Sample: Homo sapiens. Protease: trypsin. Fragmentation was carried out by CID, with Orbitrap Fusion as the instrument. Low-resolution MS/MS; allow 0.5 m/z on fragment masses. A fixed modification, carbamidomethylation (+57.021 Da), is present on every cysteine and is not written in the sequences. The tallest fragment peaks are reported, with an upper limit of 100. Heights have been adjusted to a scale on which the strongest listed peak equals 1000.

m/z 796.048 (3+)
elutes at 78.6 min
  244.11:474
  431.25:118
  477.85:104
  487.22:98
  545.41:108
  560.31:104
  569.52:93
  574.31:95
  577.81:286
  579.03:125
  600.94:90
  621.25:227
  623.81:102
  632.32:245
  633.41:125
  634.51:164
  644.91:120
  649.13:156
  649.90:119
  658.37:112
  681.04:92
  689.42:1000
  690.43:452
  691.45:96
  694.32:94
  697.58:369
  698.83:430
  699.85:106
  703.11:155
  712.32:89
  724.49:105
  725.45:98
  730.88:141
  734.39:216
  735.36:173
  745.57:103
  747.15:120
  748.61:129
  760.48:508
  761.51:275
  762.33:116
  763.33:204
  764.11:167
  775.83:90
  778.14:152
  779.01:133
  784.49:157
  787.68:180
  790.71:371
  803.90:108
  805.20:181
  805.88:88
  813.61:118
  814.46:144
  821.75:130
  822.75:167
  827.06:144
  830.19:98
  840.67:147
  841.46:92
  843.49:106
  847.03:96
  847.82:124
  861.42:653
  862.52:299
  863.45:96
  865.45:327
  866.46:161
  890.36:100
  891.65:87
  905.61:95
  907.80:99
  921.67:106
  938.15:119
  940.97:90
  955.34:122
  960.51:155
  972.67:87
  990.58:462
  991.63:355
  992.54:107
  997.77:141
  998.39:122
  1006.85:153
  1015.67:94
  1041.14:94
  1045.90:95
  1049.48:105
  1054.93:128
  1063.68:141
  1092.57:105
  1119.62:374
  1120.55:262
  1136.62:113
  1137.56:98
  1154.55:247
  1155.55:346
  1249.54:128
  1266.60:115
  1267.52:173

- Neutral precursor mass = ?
  Result 2385.122 Da; calc: (m/z − 1.00728) × 3.

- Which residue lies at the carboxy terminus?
  Residue: lysine (K).

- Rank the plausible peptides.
  FSKEELMSSDLEETAGSTSIPK [0.99]

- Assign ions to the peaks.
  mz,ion
689.42,y7
861.42,y9
760.48,y8
244.11,y2
990.58,y10
690.43,y7 iso1
698.83,b12^2
1119.62,y11
991.63,y10 iso1
865.45,b7
862.52,y9 iso1
577.81,b10^2
1154.55,b10
632.32,y6
621.25,b5
734.39,b6
763.33,b13^2
1267.52,b11
634.51,b11^2
866.46,b7 iso1
827.06,y16^2
633.41,y6 iso1
545.41,y5
921.67,b17^2
843.49,y9-18
560.31,y11^2
1015.67,b19^2

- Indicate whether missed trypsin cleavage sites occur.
  Yes; the enzyme missed 1, after K3.